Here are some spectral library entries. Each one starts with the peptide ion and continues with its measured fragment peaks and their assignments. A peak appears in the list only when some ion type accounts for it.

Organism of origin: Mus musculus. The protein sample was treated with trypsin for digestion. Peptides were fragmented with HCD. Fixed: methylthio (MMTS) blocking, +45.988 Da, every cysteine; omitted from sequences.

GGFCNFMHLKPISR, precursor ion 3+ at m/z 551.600
175.119|5% y(1)
236.648|4% y(4)^2+
251.150|4% internal HL
262.118|13% b(3)
264.047|5% internal CN
269.107|5% internal MH
411.116|5% b(4)
425.766|16% y(7)^2+
472.288|44% y(4)
491.286|20% y(8)^2+
513.586|5% y(12)^3+
513.919|6% y(12)^3+ 13C
564.821|22% y(9)^2+
600.383|18% y(5)
613.328|8% y(10)-NH3^2+
621.842|42% y(10)^2+
687.828|7% y(11)-NH3^2+
696.340|100% y(11)^2+
713.465|13% y(6)
769.869|16% y(12)^2+
850.525|13% y(7)
981.564|4% y(8)
Estimated confidence: 0.99

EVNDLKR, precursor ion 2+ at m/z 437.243
158.092|2% y(1)-NH3
175.119|33% y(1)
201.123|65% a(2)
211.108|13% b(2)-H2O
229.118|9% b(2)
230.077|7% internal ND
257.161|2% y(4)-H2O^2+
266.166|4% y(4)^2+
286.187|3% y(2)-NH3
303.214|18% y(2)
314.674|11% y(5)-NH3^2+
323.187|25% y(5)^2+
325.151|10% b(3)-H2O
343.161|2% b(3)
372.722|15% y(6)^2+
399.272|2% y(3)-NH3
416.298|35% y(3)
428.238|84% precursor-H2O^2+
440.177|12% b(4)-H2O
513.314|3% y(4)-H2O
514.302|2% y(4)-NH3
531.325|31% y(4)
627.358|2% y(5)-H2O
628.341|21% y(5)-NH3
645.367|100% y(5)
699.371|2% b(6)
744.436|6% y(6)
Estimated confidence: 0.99

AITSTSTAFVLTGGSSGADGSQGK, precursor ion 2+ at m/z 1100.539
157.133|6% a(2)
185.129|14% b(2)
204.134|7% y(2)
355.199|8% b(4)-H2O
373.208|11% b(4)
456.247|7% b(5)-H2O
476.246|41% y(5)
591.275|10% y(6)
602.279|10% y(14)-H2O^2+
662.313|7% y(7)
715.361|12% b(8)-H2O
719.333|29% y(8)
806.365|26% y(9)
893.397|8% y(10)
950.415|24% y(11)
1007.438|73% y(12)
1108.488|74% y(13)
1203.557|9% y(14)-H2O
1221.568|100% y(14)
1320.634|48% y(15)
1467.702|36% y(16)
1538.753|14% b(17)
1726.841|14% y(19)
Estimated confidence: 0.99

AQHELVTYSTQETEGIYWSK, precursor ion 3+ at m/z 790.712
147.113|14% y(1)
159.092|14% Imm-W
213.087|9% internal ET-H2O
230.113|24% internal TQ
231.098|9% internal ET
234.145|68% y(2)
237.123|17% internal TY-CO
258.109|13% internal QE
265.118|12% internal TY
267.109|11% internal HE
288.119|11% internal TEG
334.176|9% internal GIY
337.162|20% b(3)
350.150|10% internal YW
359.155|11% internal TQE
420.224|79% y(3)
462.731|9% b(8)-H2O^2+
466.204|41% b(4)
479.262|9% internal HELV
506.249|9% b(9)-H2O^2+
579.288|59% b(5)
583.287|97% y(4)
611.791|16% y(10)-H2O^2+
650.363|11% a(6)
678.357|91% b(6)
696.370|15% y(5)
735.380|9% y(6)-H2O
753.392|84% y(6)
761.394|58% b(7)-H2O
779.405|57% b(7)
864.424|10% y(7)-H2O
882.435|48% y(7)
924.457|39% b(8)-H2O
942.468|36% b(8)
983.483|100% y(8)
1011.490|26% b(9)-H2O
1029.500|24% b(9)
1094.517|42% y(9)-H2O
1112.527|88% y(9)
1222.576|9% y(10)-H2O
1223.560|27% y(10)-NH3
1240.585|32% y(10)
1341.628|12% y(11)
1428.666|12% y(12)
Estimated confidence: 0.99

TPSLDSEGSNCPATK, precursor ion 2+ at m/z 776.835
147.113|31% y(1)
171.113|36% a(2)
199.108|56% b(2)
248.160|24% y(2)
268.129|25% b(3)-H2O
286.140|26% b(3)
298.140|14% internal SLD-H2O
316.151|10% internal SLD
413.203|26% internal PSLD
416.250|65% y(4)
514.252|22% b(5)
726.309|57% y(14)^2+
767.835|28% precursor-H2O^2+
823.341|71% y(8)
952.388|33% y(9)
1039.420|71% y(10)
1136.434|12% y(11)-H2O
1137.418|30% b(11)
1154.445|100% y(11)
1267.531|43% y(12)
1354.570|57% y(13)
Estimated confidence: 0.99